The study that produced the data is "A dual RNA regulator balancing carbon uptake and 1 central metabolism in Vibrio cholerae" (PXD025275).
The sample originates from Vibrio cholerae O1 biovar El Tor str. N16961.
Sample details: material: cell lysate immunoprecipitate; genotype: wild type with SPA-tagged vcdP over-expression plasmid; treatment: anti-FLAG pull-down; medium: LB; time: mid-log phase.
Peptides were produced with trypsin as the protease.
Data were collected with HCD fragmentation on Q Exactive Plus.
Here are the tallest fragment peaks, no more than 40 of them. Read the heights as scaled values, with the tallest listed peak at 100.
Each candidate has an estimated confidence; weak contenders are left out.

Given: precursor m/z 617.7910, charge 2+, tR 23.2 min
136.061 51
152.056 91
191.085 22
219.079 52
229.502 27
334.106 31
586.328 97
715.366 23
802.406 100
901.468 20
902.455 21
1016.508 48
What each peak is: y5 (586.328); y6 (715.366); y7 (802.406); y8 (901.468); y9 (1016.508); b2 (219.079); b3 (334.106); a2 (191.085)
Leading candidate: M[Oxidation]ADVSEPTVNR
Confidence: confident
Other possibilities: none found
Modifications: oxidation on M1
Chemical formula: C49H83N15O20S
Backbone bonds with an ion: 5 of 10
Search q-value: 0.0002
Taxon: Vibrio cholerae